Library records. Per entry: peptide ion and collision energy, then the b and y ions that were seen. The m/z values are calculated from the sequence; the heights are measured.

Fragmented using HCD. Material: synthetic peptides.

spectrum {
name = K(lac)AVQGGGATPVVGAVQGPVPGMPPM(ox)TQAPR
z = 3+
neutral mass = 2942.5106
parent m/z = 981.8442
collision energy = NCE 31
m/z	I	assignment
175.119	100	y1
457.232	89	y8++
1198.571	71	y11
599.789	58	y11++
913.456	44	y8
842.437	31	b9
272.160	28	b2
371.229	25	b3
597.828	22	b13++
1394.692	20	y13
633.346	19	b14++
343.209	16	y3
371.198	11	b8++
1265.685	10	b14
790.390	10	y15++
1137.626	9	b12
741.389	8	b8
816.403	8	y7
499.287	7	b4
953.487	7	y19++
939.489	7	b10
569.317	7	b12++
572.315	7	y5
408.705	6	y7++
470.248	6	b10++
1451.713	5	y14
726.360	5	y14++
1579.772	5	y15
556.309	5	b5
1038.558	5	b11
1101.518	5	y10
950.518	5	b21++
1549.833	4	b17
1297.639	4	y12
172.108	4	y3++
1364.753	4	b15
519.783	4	b11++
1044.496	3	y9
775.420	3	b17++
522.752	3	y9++
1223.122	2	y26++
421.722	2	b9++
649.323	2	y12++
1492.812	2	b16
839.924	2	y16++
1051.548	1	y21++
}

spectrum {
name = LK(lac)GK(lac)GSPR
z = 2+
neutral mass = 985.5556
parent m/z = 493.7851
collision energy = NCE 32
m/z	I	assignment
673.363	100	y6
314.207	22	b2
437.243	19	y7++
416.225	16	y4
873.479	14	y7
175.119	8	y1
272.172	6	y2
616.341	6	y5
371.229	4	b3
359.204	4	y3
571.345	1	b4
628.366	1	b5
308.674	1	y5++
715.398	1	b6
}

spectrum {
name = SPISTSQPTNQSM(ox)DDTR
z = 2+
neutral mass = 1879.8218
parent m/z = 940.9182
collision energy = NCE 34
m/z	I	assignment
1180.490	100	y10
276.167	61	y2
298.176	32	b3
185.092	30	b2
385.208	19	b4
1395.580	16	y12
391.194	14	y3
1583.660	14	y14
175.119	12	y1
1308.548	9	y11
1496.628	9	y13
701.346	9	b7
982.389	8	y8
740.288	8	y6
486.256	7	b5
590.749	6	y10++
506.221	6	y4
1083.437	6	y9
573.288	4	b6
868.346	4	y7
1696.744	4	y15
}

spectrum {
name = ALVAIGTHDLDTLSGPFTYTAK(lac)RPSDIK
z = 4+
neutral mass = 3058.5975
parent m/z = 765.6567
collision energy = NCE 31
m/z	I	assignment
766.393	100	y20+++
185.128	34	b2
870.452	33	y15++
147.113	29	y1
260.197	21	y2
355.234	14	b4
284.197	13	b3
826.936	11	y14++
959.166	10	y26+++
1035.031	7	y18++
1207.632	7	b12
798.425	6	y13++
902.464	6	y24+++
375.224	6	y3
1087.611	6	y9
676.364	5	y11++
1149.087	5	y20++
926.994	5	y16++
926.143	5	y25+++
1106.584	5	b11
1250.674	4	y10
604.320	4	b12++
532.619	4	y13+++
363.208	4	y9+++
749.899	4	y12++
715.410	3	y6
986.563	3	y8
812.080	3	y21+++
782.406	3	b22+++
468.318	2	b5
971.838	2	b27+++
1351.722	2	y11
1091.573	2	y19++
1739.896	2	y15
652.014	1	y17+++
551.626	1	y14+++
625.841	1	y10++
854.949	1	b17++
1037.528	1	b20++
1464.769	1	b15
763.446	1	b8
845.762	1	y22+++
1320.716	1	b13
781.415	1	b16++
626.387	1	b7
544.309	1	y9++
1498.790	1	y12
1809.938	1	b18
660.862	1	b13++
493.785	1	y8++
878.473	1	b9
}

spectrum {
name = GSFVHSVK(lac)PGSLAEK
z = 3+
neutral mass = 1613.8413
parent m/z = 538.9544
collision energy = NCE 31
m/z	I	assignment
701.383	100	y7
351.195	27	y7++
347.193	23	y3
714.357	23	b7
604.330	21	y6
544.303	20	y10++
147.113	18	y1
145.061	14	b2
528.257	12	b5
612.833	8	y11++
460.277	6	y4
457.740	6	b8++
547.309	6	y5
1087.599	6	y10
451.253	5	y8++
901.499	4	y8
662.367	4	y12++
506.267	4	b9++
914.473	4	b8
779.417	3	y14++
735.901	3	y13++
500.787	2	y9++
578.293	2	b11++
670.354	2	b13++
634.835	2	b12++
292.129	1	b3
1000.567	1	y9
734.875	1	b14++
1011.526	1	b9
1068.547	1	b10
}

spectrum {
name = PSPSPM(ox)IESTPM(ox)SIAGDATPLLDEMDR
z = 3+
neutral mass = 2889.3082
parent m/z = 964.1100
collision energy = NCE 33
m/z	I	assignment
988.477	100	y8
1332.610	49	y12
175.119	30	y1
1089.525	27	y9
1043.471	20	b10
1403.647	19	y13
1160.562	19	y10
726.349	18	b7
550.229	17	y4
855.392	17	b8
369.177	13	b4
494.742	13	y8++
185.092	12	b2
1275.589	10	y11
665.256	10	y5
778.340	10	y6
613.265	7	b6
942.424	6	b9
421.186	5	y3
}